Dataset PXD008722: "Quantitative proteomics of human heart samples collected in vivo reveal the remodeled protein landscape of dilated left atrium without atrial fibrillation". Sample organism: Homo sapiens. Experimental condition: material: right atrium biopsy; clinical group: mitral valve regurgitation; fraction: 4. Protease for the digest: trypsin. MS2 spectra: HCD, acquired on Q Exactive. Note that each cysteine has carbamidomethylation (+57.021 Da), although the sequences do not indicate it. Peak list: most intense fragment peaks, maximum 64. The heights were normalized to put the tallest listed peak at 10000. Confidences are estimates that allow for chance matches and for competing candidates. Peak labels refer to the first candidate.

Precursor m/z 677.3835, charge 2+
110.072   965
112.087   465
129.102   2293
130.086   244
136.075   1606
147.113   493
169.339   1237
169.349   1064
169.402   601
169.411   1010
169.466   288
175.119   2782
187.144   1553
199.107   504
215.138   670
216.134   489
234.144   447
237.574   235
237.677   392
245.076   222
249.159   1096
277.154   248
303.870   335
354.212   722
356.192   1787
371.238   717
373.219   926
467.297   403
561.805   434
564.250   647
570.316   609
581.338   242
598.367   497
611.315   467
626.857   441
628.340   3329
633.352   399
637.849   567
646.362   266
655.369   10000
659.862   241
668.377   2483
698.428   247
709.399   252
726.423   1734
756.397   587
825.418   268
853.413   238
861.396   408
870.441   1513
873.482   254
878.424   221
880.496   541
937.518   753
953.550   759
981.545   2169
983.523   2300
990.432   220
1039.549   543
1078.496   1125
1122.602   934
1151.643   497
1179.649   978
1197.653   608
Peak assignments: 175.119 = y1, 373.219 = y3, 628.340 = y6, 756.397 = y7, 870.441 = y8, 983.523 = y9, 570.316 = y10++, 626.857 = y11++, 215.138 = b2, 371.238 = b3, 598.367 = b5, 726.423 = b6, 880.496 = b8, 981.545 = b9, 1179.649 = b11, 356.192 = y3-NH3, 611.315 = y6-NH3, 853.413 = y8-NH3, 1122.602 = y10-NH3, 561.805 = y10-NH3++, 354.212 = b3-NH3, 467.297 = b4-NH3, 581.338 = b5-NH3, 709.399 = b6-NH3, 187.144 = a2, 698.428 = a6, 953.550 = a9, 1151.643 = a11, 668.377 = precursor-H2O++, 199.107 = int TP, 112.087 = imm. R-NH3
Interpretation: TLRLNQPGTPTR (prob. 0.99)
Explained intensity: 52%; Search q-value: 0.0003; Source protein: Dual specificity mitogen-activated protein kinase kinase 2 (MAP2K2, P36507); Residues: 386-397; Order taken from the database: P7-G8, P10-T11